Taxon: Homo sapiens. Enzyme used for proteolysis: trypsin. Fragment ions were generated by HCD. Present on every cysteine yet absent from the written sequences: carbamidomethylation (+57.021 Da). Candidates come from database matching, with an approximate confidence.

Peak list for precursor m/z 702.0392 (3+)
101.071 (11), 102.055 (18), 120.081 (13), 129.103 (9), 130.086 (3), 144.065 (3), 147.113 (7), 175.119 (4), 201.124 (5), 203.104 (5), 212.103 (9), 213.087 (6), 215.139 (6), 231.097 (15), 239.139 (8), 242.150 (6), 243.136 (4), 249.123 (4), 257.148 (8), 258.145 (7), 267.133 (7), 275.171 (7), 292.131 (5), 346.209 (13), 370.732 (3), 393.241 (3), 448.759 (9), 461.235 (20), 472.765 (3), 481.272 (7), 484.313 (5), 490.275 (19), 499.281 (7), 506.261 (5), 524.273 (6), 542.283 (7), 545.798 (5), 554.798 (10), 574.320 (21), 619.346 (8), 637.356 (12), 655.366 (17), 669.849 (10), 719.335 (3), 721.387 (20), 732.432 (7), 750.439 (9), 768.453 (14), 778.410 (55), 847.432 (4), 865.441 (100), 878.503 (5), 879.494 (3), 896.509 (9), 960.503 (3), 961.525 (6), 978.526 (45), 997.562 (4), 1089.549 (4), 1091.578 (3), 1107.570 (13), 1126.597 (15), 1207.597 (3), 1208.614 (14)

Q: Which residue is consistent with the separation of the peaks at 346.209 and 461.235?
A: A difference of 115.026 is observed; it matches aspartate (D), residue mass 115.027.

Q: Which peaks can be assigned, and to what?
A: Q immonium at 101.071, E immonium at 102.055, F immonium at 120.081, y1-H2O at 129.103, y1-NH3 at 130.086, a1 at 144.065, y1 at 147.113, internal LS at 201.124, internal TE-CO at 203.104, internal TE-H2O at 213.087, internal EL-CO at 215.139, internal TE at 231.097, internal LQ at 242.150, internal EL at 243.136, a2 at 257.148, y2-NH3 at 258.145, b2-H2O at 267.133, y2 at 275.171, internal SGF at 292.131, y3 at 346.209, b7++ at 448.759, y4 at 461.235, internal LKEL at 484.313, b8-H2O++ at 490.275, b8++ at 499.281, b4-H2O at 524.273, b4 at 542.283, b9-H2O++ at 554.798, y5 at 574.320, b5-H2O at 637.356, b5 at 655.366, y6 at 721.387, b6-H2O at 750.439, b6 at 768.453, y7 at 778.410, y8-H2O at 847.432, y8 at 865.441, b7-H2O at 878.503, b7 at 896.509, y9 at 978.526, b8 at 997.562, y10-H2O at 1089.549, y10 at 1107.570, b9 at 1126.597, y11 at 1208.614

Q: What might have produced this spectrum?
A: (+42.01)-ELKELLQTELSGFLDAQK (prob. 0.90)

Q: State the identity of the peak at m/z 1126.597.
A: The m/z 1126.597 peak is b9, meaning the first 9 residues (ELKELLQTE), charge 1+.

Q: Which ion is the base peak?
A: For m/z 865.441, the assignment is y8: the last 8 residues (SGFLDAQK), charge 1+.

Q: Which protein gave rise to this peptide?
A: Protein S100-A1 (S100A1, P23297), residues 33 to 50.

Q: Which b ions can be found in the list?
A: b4, b5, b6, b7, b8 and b9.